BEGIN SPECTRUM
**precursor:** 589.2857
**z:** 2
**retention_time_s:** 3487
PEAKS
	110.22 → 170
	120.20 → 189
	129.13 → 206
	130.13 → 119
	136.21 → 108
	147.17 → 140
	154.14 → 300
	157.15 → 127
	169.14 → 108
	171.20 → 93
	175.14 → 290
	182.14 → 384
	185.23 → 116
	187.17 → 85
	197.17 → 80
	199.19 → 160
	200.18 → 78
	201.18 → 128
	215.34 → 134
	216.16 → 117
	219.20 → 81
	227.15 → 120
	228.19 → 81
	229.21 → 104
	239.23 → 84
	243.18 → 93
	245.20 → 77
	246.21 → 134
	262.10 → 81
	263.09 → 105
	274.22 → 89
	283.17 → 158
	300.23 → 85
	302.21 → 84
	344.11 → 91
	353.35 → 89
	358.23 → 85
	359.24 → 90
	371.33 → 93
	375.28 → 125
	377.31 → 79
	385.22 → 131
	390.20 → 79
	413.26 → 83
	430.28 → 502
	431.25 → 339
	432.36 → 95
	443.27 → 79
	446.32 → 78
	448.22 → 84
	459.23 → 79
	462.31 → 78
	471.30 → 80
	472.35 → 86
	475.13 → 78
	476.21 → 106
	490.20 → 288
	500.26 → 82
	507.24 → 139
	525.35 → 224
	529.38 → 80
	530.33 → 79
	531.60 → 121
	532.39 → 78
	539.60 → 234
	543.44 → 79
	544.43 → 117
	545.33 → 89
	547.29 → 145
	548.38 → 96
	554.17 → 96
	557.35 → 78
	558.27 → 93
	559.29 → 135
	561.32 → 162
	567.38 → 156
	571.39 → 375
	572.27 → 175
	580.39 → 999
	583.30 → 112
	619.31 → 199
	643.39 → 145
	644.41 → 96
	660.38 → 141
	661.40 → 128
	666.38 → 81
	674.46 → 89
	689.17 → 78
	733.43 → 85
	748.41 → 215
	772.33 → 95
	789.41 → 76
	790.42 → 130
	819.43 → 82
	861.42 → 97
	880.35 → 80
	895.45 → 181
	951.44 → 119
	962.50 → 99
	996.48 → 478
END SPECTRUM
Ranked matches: {"QAT[-18.0106]FEEMIAR": "80%"}
Marked peaks:
  120.20 Imm-F
  157.15 y1-H2O
  175.14 y1
  182.14 b2-H2O
  246.21 y2
  283.17 b3
  359.24 y3
  413.26 b4-NH3
  430.28 b4
  448.22 y7++
  490.20 y4
  559.29 b5
  580.39 prec-H2O++
  619.31 y5
  748.41 y6
  819.43 b7
  895.45 y7

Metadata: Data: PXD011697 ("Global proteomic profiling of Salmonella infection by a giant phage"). The protease used was trypsin. The instrument used was Orbitrap Fusion Lumos. Fragment m/z values are accurate only to about 0.5.